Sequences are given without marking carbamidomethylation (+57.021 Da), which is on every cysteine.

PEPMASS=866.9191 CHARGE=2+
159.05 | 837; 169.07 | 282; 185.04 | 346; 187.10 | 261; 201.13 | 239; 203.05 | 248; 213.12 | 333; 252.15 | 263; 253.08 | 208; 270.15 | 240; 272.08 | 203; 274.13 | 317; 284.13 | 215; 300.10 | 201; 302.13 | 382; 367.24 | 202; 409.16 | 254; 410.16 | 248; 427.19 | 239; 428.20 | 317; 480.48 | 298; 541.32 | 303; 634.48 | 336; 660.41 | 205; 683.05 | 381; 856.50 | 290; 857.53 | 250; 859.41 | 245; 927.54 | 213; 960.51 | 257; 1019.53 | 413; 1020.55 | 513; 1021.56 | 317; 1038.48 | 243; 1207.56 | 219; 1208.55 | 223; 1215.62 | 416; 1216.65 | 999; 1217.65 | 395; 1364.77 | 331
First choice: unidentified
Measured neutral mass: 1731.824 Da

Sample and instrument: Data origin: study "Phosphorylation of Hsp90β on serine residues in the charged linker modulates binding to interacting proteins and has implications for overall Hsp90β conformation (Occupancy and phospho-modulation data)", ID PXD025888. organism=Homo sapiens. Instrument | Orbitrap Fusion. Fragments were measured at unit resolution, so match them within 0.5 m/z.